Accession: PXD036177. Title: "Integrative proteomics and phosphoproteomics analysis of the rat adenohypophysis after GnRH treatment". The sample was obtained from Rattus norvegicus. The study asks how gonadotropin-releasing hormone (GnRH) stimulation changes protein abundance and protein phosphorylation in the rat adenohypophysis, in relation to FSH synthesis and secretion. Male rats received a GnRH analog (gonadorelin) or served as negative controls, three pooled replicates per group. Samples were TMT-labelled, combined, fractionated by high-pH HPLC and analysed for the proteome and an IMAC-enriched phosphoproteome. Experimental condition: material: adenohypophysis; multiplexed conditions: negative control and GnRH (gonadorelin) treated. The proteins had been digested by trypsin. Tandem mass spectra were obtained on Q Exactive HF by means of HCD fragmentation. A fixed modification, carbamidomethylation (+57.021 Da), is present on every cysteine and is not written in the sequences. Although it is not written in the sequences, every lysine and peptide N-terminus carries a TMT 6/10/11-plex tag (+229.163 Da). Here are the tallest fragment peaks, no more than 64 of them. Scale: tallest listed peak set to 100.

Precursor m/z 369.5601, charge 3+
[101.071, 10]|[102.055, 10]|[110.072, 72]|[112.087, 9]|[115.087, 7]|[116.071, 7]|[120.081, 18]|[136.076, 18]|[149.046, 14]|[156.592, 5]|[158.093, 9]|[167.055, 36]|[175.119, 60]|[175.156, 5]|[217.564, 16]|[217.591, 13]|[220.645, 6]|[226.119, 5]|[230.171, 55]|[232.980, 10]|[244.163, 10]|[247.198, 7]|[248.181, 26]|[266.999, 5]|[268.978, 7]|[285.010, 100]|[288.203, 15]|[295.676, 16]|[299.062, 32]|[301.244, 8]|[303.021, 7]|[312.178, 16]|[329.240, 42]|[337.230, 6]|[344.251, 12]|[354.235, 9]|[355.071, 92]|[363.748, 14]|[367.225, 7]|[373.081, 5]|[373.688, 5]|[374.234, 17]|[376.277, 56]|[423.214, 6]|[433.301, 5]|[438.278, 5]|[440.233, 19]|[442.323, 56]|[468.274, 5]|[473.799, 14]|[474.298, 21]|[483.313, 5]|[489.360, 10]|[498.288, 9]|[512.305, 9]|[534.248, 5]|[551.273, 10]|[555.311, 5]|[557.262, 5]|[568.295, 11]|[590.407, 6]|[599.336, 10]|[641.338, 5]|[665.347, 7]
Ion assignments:
  175.119 y1 +R
  312.178 y2 +H
  156.592 y2^2
  440.233 y3 +Q
  568.295 y4 +Q
  665.347 y5 +P
  329.240 b1 +V
  442.323 b2 +L
  158.093 y1-NH3
  423.214 y3-NH3
  551.273 y4-NH3
  301.244 a1
  101.071 imm Q
  110.072 imm H
  112.087 imm R-NH3
  230.171 tag ion
First choice: VLPQQHR (prob. 99%)
Modified residues: only the fixed ones; Molecular formula: C46[13C]4H84N15[15N]O12; Theoretical neutral mass: 1105.6559 Da; Precursor mass error: +2.3 ppm; Intensity explained: 35%; Bonds covered: 6 of 6; Precursor neutral mass: 1105.658 Da; Residues whose order the peaks leave open: none